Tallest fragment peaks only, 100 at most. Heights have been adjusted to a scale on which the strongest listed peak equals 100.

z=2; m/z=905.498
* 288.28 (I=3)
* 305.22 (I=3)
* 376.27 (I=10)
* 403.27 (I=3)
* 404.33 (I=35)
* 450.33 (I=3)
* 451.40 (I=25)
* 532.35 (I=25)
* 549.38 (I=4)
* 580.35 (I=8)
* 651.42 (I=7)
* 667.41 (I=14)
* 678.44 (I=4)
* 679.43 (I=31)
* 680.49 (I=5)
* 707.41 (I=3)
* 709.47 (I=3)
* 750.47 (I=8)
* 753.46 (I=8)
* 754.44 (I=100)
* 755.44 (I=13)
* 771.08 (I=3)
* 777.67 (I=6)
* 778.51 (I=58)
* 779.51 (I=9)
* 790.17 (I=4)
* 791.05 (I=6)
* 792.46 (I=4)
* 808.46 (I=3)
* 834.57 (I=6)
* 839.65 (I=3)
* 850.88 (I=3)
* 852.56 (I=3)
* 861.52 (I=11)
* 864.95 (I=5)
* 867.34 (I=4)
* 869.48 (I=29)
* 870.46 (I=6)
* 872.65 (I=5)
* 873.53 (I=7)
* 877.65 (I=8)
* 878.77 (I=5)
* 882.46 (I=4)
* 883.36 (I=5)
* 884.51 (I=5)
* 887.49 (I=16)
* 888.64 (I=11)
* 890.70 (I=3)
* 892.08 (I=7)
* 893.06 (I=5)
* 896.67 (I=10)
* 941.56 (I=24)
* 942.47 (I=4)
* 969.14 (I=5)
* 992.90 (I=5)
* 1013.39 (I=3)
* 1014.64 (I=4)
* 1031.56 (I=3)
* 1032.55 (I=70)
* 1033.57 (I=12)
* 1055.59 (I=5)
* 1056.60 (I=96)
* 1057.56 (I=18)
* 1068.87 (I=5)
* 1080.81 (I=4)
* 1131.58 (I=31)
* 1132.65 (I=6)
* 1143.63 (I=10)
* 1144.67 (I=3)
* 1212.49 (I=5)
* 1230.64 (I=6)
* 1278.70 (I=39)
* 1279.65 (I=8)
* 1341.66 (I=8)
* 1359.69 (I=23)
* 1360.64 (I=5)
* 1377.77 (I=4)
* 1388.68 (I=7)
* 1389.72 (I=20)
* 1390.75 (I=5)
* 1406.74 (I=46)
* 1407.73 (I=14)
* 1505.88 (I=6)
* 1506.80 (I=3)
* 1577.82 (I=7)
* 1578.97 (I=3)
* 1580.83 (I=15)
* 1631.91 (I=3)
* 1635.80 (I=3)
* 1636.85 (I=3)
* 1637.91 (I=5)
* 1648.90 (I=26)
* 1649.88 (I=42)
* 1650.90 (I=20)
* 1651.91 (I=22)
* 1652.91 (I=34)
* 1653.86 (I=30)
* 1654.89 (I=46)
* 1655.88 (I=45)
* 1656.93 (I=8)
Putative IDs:
* (tmtpro)-VQFVYDSSEK(tmtpro), probability 99%
PTMs: a TMTpro tag on the N-terminus and a TMTpro tag on K10 | Elemental formula: C70[13C]14H130N14[15N]4O25 | Theoretical neutral mass: 1808.9806 Da | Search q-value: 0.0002 | Protein match: Lysosome-associated membrane glycoprotein 5 (LAMP5, Q9UJQ1) | Position in protein: 141-150 | Precursor neutral mass: 1808.981 Da | Order not fixed by the main ion series: none
Ion assignments: 376.27 (a1) | 404.33 (b1) | 451.40 (y1) | 532.35 (b2) | 580.35 (y2) | 651.42 (a3) | 667.41 (y3) | 679.43 (b3) | 680.49 (b3 isotope) | 750.47 (a4) | 754.44 (y4) | 755.44 (y4 isotope) | 778.51 (b4) | 779.51 (b4 isotope) | 869.48 (y5) | 870.46 (y5 isotope) | 896.67 (prec-H2O²⁺) | 941.56 (b5) | 942.47 (b5 isotope) | 1032.55 (y6) | 1033.57 (y6 isotope) | 1056.60 (b6) | 1057.56 (b6 isotope) | 1131.58 (y7) | 1132.65 (y7 isotope) | 1143.63 (b7) | 1144.67 (b7 isotope) | 1230.64 (b8) | 1278.70 (y8) | 1279.65 (y8 isotope) | 1341.66 (b9-H2O) | 1359.69 (b9) | 1360.64 (b9 isotope) | 1388.68 (y9-H2O) | 1389.72 (y9-NH3) | 1390.75 (y9-NH3 isotope) | 1406.74 (y9) | 1407.73 (y9 isotope)

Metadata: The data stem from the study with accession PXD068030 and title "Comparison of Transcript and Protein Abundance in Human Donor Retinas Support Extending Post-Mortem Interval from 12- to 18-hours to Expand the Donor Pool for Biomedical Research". Sample organism: Homo sapiens. Experimental condition: material: retina (macular punch inferior to fovea); mixed in multiplex: post-mortem interval 12 h and 18 h, 7 donors; fraction: high pH fraction 29% acetonitrile. Digestion of the proteins employed trypsin. Acquisition details: instrument Orbitrap Eclipse, fragmentation CID. Fragment m/z values are accurate only to about 0.5.